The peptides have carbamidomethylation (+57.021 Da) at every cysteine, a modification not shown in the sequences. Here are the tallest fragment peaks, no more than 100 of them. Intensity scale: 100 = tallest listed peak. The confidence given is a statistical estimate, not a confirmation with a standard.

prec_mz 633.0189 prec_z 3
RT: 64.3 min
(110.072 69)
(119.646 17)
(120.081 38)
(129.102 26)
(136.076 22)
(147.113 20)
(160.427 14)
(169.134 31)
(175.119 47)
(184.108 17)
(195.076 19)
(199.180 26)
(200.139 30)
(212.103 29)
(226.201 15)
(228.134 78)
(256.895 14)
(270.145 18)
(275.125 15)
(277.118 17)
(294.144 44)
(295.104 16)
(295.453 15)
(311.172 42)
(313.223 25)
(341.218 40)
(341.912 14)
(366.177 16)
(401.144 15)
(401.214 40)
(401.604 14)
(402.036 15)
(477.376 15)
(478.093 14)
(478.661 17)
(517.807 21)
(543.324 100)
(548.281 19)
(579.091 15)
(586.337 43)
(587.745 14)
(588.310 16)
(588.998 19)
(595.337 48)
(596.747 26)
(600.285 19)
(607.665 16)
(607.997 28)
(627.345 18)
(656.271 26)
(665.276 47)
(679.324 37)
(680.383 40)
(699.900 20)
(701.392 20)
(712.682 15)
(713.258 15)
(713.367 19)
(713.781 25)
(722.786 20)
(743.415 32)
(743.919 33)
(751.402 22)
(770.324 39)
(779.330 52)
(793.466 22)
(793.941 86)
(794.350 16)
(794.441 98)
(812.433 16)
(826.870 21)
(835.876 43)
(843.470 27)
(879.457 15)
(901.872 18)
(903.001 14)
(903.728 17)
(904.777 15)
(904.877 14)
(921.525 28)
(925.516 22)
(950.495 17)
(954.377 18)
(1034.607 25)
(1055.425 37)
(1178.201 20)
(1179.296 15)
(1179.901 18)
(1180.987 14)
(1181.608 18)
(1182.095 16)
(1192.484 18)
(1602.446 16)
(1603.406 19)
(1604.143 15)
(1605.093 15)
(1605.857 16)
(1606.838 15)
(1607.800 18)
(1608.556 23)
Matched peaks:
  175.119 y1
  543.324 y5
  680.383 y6
  793.466 y7
  921.525 y8
  1034.607 y9
  517.807 y9(2+)
  586.337 y10(2+)
  699.900 y12(2+)
  743.415 y13(2+)
  793.941 y14(2+)
  843.470 y15(2+)
  212.103 b2
  311.172 b3
  195.076 b2-NH3
  294.144 b3-NH3
  184.108 a2
  627.345 precursor-NH3(3+)
  110.072 immonium H
  743.919 y13(2+) iso1
  794.441 y14(2+) iso1
Ranked matches: {"NPVTSNLHLQIHPSAIR": "secure, 99%"}
PTMs: none | Intensity explained: 33%
Looks chimeric with: NLLLVLHSSNR [z=2] - b2 228.134, b3 341.218, y5 600.285, y6 713.367, y7 812.433, y8 925.516

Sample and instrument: The material is from Phaffia rhodozyma. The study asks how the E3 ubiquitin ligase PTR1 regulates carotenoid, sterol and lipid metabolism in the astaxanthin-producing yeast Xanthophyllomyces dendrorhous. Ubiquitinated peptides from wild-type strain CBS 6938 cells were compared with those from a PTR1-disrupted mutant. The protease here was trypsin. Spectra were acquired by HCD fragmentation; the instrument was Q Exactive HF-X.